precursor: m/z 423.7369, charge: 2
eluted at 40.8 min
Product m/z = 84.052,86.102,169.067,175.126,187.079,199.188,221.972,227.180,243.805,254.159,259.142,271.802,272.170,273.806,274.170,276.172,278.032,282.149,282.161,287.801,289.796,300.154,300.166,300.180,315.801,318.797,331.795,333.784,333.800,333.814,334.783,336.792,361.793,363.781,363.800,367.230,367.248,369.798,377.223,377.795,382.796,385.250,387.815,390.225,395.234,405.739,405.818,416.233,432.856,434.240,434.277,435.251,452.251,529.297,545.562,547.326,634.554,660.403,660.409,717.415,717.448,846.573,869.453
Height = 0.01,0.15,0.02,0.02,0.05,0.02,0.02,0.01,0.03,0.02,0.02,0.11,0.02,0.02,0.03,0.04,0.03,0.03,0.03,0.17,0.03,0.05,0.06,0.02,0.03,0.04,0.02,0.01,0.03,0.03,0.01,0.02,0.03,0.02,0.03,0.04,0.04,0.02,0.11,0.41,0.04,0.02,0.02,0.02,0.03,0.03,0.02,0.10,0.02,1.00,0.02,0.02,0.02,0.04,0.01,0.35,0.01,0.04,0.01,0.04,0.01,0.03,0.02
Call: EGLLGTTR (very strong)
Precursor error: -1.7 ppm | Share of listed intensity explained: 54% | Bonds covered: 7 of 7 | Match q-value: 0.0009
Annotated peaks: 169.067 [b2-H2O], 175.126 [y1], 187.079 [b2], 227.180 [LL internal], 259.142 [y2-NH3], 272.170 [a3], 274.170 [y5²⁺], 276.172 [y2], 282.149 [b3-H2O], 300.154 [b3], 377.223 [y3], 385.250 [LLGT internal], 395.234 [b4-H2O], 416.233 [y4-H2O], 434.240 [y4], 435.251 [y4+i], 452.251 [b5-H2O], 529.297 [y5-H2O], 547.326 [y5], 660.403 [y6], 717.415 [y7]

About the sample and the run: Sampled organism(s): Amphibalanus amphitrite. The sample: material: adhesive (gummy glue). Protease: trypsin. The peptides were measured on TripleTOF 5600.